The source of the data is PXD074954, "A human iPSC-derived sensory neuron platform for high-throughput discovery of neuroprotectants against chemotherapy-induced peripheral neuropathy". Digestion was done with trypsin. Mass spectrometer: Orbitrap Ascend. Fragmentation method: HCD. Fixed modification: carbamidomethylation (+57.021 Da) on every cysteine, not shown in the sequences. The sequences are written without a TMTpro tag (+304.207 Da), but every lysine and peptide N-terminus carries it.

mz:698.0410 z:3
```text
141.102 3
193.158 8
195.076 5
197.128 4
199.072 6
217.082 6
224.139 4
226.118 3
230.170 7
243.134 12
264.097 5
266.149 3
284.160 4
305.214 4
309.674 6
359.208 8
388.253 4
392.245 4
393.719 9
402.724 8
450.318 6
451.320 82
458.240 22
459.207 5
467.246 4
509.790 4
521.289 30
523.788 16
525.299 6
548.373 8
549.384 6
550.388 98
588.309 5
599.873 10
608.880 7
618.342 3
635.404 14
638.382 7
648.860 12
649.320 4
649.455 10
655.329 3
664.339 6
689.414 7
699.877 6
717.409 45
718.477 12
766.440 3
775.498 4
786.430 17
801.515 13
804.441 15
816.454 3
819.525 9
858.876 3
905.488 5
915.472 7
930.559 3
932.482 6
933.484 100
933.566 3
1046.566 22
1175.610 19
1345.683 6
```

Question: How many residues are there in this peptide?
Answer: The peptide is 13 residues long.

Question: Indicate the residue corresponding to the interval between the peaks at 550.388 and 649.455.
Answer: Delta = 99.067; match: valine (V) (residue mass 99.068).

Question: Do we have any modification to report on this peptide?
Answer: Yes, it has phosphorylation on S10.

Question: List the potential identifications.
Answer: SEPVSEIETS[+79.9663]VVK
Certainty: almost certain, 98%

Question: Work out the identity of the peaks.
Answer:
PV internal: 197.128
SE-H2O internal: 199.072
SE internal: 217.082
EI internal: 243.134
PVS-H2O internal: 266.149
PVS internal: 284.160
whole tag: 305.214
b1: 392.245
y1: 451.320
SEIE internal: 459.207
b2: 521.289
y2: 550.388
b3: 618.342
y3: 649.455
PVSEIE internal: 655.329
a4: 689.414
b4: 717.409
y4-H3PO4: 718.477
b5: 804.441
y4: 816.454
y5-H3PO4: 819.525
a6: 905.488
b6-H2O: 915.472
b6: 933.484
b7: 1046.566
b8: 1175.610
b10-H3PO4: 1345.683

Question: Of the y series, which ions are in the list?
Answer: y1, y2, y3 and y4.

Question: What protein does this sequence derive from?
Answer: Pleckstrin homology domain-containing family A member 5 (PLEKHA5, Q9HAU0), residues 828 to 840.

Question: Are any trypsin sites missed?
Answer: No missed cleavages.

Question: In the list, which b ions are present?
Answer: b1, b2, b3, b4, b5, b6, b7 and b8.